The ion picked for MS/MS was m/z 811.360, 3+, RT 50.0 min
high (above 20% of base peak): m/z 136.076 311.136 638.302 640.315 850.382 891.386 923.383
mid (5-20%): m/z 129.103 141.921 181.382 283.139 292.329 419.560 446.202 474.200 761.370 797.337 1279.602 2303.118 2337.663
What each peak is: 638.302 -> y_4, 850.382 -> y_6 +PD, 1279.602 -> y_10, 640.315 -> y_10++, 923.383 -> y_15++, 311.136 -> b_3 +[Gln->pyro-Glu]-QAQ, 474.200 -> b_4 +Y, 891.386 -> y_15-CH4SO++, 283.139 -> a_3, 446.202 -> a_4, 136.076 -> immonium Y
Candidate sequences:
1. [Gln->pyro-Glu]-QAQYLGM[Oxidation]SC[Carbamidomethyl]DGPFKPDHYRY: 0.90
Modifications: cyclisation to pyroglutamate on the N-terminus, oxidation on M7 and carbamidomethylation on C9; Formula: C108H150N28O33S2; Intensity explained: 83%; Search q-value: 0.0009; Source protein: Adenosylhomocysteinase (AHCY, P23526)

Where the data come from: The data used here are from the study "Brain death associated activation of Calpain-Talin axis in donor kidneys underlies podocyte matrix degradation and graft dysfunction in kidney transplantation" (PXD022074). Species of origin: Homo sapiens. Protein cleavage by trypsin. Acquisition was done on Q Exactive HF.